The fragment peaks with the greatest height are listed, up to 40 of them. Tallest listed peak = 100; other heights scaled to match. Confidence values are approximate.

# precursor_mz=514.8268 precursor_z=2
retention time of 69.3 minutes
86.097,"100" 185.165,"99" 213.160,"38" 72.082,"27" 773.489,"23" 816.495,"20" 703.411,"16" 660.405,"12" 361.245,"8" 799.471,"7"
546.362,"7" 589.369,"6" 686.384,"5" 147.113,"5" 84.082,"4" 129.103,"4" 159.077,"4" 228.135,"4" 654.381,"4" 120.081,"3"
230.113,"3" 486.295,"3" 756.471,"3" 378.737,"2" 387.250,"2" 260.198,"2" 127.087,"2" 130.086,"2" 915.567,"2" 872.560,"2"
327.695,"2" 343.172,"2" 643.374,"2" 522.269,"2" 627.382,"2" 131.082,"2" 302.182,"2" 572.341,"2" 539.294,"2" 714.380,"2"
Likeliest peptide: LVINGK[Carbamyl]TLK
Estimated confidence: 0.90
Other candidates: none
Mods: carbamylation on K6
Molecular formula: C46H85N13O13
Error: +0.1 ppm
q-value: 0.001
Source protein: Immunoglobulin G-binding protein G (spg, P06654)
Neutral mass: 1027.639 Da
Order not fixed by the main ion series: G5-K6
Peak annotations:
86.097,"100"(immonium L/I) 185.165,"99"(a2) 213.160,"38"(b2) 72.082,"27"(immonium V) 773.489,"23"(n/a) 816.495,"20"(y7) 703.411,"16"(y6) 660.405,"12"(n/a) 361.245,"8"(y3) 799.471,"7"(y7-NH3)
546.362,"7"(n/a) 589.369,"6"(y5) 686.384,"5"(y6-NH3) 147.113,"5"(y1) 84.082,"4"(immonium K-NH3) 129.103,"4"(y1-H2O) 159.077,"4"(n/a) 228.135,"4"(int(IN)) 654.381,"4"(n/a) 120.081,"3"(n/a)
230.113,"3"(n/a) 486.295,"3"(n/a) 756.471,"3"(n/a) 378.737,"2"(n/a) 387.250,"2"(n/a) 260.198,"2"(y2) 127.087,"2"(n/a) 130.086,"2"(y1-NH3) 915.567,"2"(y8) 872.560,"2"(n/a)
327.695,"2"(n/a) 343.172,"2"(int(NGK[Carbamyl])) 643.374,"2"(n/a) 522.269,"2"(n/a) 627.382,"2"(n/a) 131.082,"2"(n/a) 302.182,"2"(n/a) 572.341,"2"(y5-NH3) 539.294,"2"(n/a) 714.380,"2"(n/a)

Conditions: The proteins had been digested by trypsin. Instrument and fragmentation method: Q Exactive HF, HCD.